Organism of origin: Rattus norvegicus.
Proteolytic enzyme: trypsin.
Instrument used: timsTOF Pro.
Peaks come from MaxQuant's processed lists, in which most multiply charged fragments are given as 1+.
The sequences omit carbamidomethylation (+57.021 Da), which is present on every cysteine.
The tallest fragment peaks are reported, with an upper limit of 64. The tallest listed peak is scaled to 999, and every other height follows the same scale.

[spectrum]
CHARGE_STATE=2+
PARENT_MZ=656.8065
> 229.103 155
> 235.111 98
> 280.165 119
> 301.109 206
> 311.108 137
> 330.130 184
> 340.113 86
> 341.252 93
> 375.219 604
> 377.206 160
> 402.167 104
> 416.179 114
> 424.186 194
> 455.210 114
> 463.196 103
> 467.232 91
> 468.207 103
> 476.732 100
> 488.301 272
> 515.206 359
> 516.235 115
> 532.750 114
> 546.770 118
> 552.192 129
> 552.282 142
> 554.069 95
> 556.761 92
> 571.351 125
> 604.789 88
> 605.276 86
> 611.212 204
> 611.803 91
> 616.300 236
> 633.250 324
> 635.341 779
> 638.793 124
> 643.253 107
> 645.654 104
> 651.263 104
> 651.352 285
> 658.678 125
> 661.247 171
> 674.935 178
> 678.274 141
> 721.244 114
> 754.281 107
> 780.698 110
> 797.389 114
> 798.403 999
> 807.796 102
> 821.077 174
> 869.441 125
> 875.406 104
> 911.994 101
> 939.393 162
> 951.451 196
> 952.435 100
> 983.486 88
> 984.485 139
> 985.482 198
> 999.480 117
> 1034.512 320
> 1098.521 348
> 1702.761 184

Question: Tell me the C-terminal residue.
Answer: E, glutamate.

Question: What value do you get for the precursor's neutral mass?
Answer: M = (m/z − 1.00728) × 2 = 1311.598 Da.

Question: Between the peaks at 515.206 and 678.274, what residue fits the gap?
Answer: The spacing of 163.068 matches tyrosine (Y), whose residue mass is 163.063.

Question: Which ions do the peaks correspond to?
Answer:
375.219 y3
488.301 y4
635.341 y5
798.403 y6
869.441 y7
983.486 y8
1098.521 y9
330.130 b3
515.206 b5
678.274 b6
1034.512 y9-64
661.247 b6-17
341.252 internal-IKV
424.186 internal-YM(+15.99)I
552.282 internal-YM(+15.99)IK

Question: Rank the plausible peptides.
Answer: DVDNAYM(+15.99)IKVE
ID confidence: 99%

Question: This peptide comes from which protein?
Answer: Keratin, type II cytoskeletal 2 epidermal (KRT2, P35908, Homo sapiens), residues 288 to 298.

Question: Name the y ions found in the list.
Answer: y3, y4, y5, y6, y7, y8 and y9.

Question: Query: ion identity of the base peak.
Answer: Ion: y6. m/z: 798.403. Corresponds to the last 6 residues (YMIKVE), charge 1+.

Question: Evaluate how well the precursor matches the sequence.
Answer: The calculated m/z comes out at 656.8081, for an error of -2.5 ppm.